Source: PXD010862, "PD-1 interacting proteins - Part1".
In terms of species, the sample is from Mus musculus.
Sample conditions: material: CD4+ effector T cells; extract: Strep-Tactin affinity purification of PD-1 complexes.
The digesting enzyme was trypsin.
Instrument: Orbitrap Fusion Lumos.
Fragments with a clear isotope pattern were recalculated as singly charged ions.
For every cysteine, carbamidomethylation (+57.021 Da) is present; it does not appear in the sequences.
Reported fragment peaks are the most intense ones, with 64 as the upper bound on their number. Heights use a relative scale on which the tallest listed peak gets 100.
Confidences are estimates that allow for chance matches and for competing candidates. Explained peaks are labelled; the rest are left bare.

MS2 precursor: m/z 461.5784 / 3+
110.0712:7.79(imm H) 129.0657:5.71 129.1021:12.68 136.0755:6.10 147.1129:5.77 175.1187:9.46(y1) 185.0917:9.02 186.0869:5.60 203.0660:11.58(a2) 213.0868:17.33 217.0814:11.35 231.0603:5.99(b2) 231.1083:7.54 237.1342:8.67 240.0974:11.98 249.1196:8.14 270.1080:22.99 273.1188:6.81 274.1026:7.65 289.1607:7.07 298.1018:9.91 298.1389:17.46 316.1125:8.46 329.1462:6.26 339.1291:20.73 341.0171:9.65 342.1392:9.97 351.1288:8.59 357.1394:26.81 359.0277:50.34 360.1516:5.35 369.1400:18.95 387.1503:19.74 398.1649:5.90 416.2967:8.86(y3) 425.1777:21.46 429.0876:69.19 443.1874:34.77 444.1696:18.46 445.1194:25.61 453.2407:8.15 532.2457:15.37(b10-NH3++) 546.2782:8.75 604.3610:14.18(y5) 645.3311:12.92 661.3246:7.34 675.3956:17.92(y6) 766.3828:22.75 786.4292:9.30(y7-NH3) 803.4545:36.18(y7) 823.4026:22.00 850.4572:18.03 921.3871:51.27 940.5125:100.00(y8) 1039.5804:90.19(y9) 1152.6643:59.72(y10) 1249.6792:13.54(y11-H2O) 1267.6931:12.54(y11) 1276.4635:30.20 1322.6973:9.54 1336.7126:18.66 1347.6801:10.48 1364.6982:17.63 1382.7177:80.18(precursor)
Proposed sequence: DS(+27.99)IVHQAGMLKR - likely, 65%